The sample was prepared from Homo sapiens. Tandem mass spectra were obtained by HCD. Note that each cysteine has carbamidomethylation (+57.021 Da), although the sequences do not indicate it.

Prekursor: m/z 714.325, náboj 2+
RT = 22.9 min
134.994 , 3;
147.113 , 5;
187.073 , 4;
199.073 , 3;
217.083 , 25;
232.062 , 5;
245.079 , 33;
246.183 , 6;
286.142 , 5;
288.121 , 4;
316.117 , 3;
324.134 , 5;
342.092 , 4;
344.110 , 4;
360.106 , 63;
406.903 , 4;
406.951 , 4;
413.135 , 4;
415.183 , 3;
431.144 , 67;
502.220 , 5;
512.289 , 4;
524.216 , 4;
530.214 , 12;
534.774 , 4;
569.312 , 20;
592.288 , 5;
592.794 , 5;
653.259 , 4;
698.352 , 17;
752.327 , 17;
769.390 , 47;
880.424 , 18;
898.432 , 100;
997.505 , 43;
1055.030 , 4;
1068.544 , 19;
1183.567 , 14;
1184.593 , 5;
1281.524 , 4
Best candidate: DEDAVEAEGHEVK - very strong
Molecular formula: C58H90N16O26 | Calculated monoisotopic mass: 1426.6212 Da | Backbone bonds with an ion: 10 of 12 | Taxon: Homo sapiens | Residues the ladder does not order: D1-E2, H10-E11
Matched peaks: 147.113 y1 | 187.073 internal DA | 217.083 a2 | 245.079 b2 | 246.183 y2 | 286.142 internal DAV | 316.117 internal EDA | 324.134 internal EGH | 342.092 b3-H2O | 360.106 b3 | 413.135 b4-H2O | 415.183 internal EDAV | 431.144 b4 | 502.220 a5 | 512.289 y4 | 530.214 b5 | 534.774 y10^2 | 569.312 y5 | 592.288 y11^2 | 592.794 y11^2+i | 698.352 y6 | 769.390 y7 | 880.424 y8-H2O | 898.432 y8 | 997.505 y9 | 1068.544 y10 | 1183.567 y11 | 1281.524 b12